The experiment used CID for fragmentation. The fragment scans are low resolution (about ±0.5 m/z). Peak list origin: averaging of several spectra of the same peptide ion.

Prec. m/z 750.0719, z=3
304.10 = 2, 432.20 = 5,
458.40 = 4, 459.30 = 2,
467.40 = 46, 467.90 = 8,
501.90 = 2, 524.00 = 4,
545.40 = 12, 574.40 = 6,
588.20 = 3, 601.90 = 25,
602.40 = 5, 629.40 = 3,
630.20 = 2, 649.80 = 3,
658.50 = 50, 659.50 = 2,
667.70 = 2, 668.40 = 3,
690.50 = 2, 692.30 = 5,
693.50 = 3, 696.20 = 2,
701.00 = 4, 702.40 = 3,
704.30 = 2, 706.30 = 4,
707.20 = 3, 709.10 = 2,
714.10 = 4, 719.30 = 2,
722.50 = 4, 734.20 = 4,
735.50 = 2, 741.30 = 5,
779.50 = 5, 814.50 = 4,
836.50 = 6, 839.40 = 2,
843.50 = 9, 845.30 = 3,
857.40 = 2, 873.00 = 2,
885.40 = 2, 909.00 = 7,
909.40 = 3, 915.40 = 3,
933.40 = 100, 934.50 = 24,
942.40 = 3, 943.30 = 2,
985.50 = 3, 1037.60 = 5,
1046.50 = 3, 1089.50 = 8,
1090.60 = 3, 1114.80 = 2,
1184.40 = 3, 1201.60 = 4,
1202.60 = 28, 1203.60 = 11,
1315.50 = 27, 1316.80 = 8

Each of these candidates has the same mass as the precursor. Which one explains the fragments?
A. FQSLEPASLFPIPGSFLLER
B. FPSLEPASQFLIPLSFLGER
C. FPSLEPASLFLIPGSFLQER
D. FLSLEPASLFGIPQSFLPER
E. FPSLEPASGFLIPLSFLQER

Final answer: C, FPSLEPASLFLIPGSFLQER.

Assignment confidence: almost certain
Interpreted peaks: y3 432.20; y8²⁺ 467.40; y4 or b10²⁺ 545.40; b5 574.40; b11²⁺ 601.90; b12²⁺ 658.50; y5 692.30; b14²⁺ 735.50; y7 836.50; b16-H2O²⁺ 843.50; b17²⁺ 909.00; y8-H2O 915.40; y8 933.40; y8 13C 934.50; b9 942.40; b9 13C 943.30; b19²⁺ 1037.60; y9 1046.50; b10 1089.50; b10 13C 1090.60; b11 1202.60; b11 13C 1203.60; b12 1315.50